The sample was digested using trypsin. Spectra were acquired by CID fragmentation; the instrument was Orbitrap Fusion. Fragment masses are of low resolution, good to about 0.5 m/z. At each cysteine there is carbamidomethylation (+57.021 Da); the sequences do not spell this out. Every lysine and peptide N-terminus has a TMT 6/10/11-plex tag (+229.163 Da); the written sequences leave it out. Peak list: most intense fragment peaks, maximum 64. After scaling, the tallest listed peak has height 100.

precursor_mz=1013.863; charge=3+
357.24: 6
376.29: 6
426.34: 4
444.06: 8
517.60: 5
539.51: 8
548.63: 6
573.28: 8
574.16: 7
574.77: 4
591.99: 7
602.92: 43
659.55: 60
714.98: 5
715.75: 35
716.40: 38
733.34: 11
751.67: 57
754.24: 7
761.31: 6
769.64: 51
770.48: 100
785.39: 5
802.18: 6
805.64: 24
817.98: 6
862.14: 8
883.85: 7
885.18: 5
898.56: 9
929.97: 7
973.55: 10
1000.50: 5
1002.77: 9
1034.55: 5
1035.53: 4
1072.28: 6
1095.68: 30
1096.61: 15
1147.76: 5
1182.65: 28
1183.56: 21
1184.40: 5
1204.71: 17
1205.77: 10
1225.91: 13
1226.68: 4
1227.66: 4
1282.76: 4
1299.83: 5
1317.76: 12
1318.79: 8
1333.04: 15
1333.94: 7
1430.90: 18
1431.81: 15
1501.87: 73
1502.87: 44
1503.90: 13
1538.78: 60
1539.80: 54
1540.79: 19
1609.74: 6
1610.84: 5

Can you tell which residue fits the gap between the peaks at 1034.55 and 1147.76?
Gap of 113.21 observed, consistent with residue mass 113.08 for leucine or isoleucine (L/I).

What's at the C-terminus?
Lysine, symbol K.

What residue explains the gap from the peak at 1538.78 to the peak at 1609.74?
Subtraction gives 70.96, which matches the residue mass of alanine (A) (71.04).

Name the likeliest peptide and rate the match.
MLVCGEDLGLLAPCVSPIMSQYK 0.99

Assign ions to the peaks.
{"y1": 376.29, "y2": 539.51, "y7": 1095.68, "y7++": 548.63, "y8": 1182.65, "y8++": 591.99, "y11": 1538.78, "y11++": 769.64, "y12": 1609.74, "y12++": 805.64, "y13++": 862.14, "b3": 573.28, "b4": 733.34, "b7": 1034.55, "b8": 1147.76, "b9": 1204.71, "b9++": 602.92, "b10": 1317.76, "b10++": 659.55, "b11": 1430.90, "b11++": 715.75, "b12": 1501.87, "b12++": 751.67, "b22++": 1333.04, "b10-H2O": 1299.83, "b7 isotope": 1035.53, "y7 isotope": 1096.61, "y8 isotope": 1183.56, "b9 isotope": 1205.77, "b10 isotope": 1318.79, "b11 isotope": 1431.81, "b12 isotope": 1502.87, "y11 isotope": 1539.80, "y12 isotope": 1610.84}

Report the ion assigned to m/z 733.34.
m/z 733.34: b4, the first 4 residues (MLVC), charge 1+.